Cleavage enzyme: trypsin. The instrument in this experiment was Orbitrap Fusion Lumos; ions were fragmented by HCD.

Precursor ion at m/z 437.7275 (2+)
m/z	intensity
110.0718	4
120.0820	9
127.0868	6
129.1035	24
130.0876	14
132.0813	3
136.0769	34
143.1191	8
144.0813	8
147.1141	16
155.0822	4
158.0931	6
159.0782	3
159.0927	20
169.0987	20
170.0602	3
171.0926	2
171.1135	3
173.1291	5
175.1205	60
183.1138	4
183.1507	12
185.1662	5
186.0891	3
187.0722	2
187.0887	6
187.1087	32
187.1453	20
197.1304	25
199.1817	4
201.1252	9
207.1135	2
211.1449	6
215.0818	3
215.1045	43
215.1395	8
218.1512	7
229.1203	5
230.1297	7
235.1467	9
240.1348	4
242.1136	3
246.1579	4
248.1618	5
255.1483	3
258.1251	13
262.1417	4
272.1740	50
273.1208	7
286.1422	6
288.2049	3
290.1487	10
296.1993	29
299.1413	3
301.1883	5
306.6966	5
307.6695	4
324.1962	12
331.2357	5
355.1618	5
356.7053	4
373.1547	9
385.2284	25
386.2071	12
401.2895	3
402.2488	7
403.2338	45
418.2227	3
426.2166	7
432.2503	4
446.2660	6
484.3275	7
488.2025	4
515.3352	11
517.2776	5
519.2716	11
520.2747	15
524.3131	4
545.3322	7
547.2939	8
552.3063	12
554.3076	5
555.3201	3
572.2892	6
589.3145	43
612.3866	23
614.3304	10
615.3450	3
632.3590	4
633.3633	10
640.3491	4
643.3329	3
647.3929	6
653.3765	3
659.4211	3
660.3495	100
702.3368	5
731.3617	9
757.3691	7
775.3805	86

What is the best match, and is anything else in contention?
1. VN(deam)AWLDR (prob. 0.99)

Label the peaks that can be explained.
{"y1-17": 158.0931, "N(deam)A-28 internal": 159.0782, "imm. W": 159.0927, "y1": 175.1205, "N(deam)A internal": 187.0722, "a2": 187.1087, "LD-28 internal": 201.1252, "b2": 215.1045, "LD internal": 229.1203, "AW-28 internal": 230.1297, "AW internal": 258.1251, "y2-17": 273.1208, "b3": 286.1422, "y2": 290.1487, "N(deam)AW internal": 373.1547, "y3-17": 386.2071, "y3": 403.2338, "y4-17": 572.2892, "y4": 589.3145, "y5": 660.3495, "y6-18": 757.3691, "y6": 775.3805}

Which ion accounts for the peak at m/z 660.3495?
The peak at m/z 660.3495 comes from y5, that is, the last 5 residues (AWLDR), charge 1+.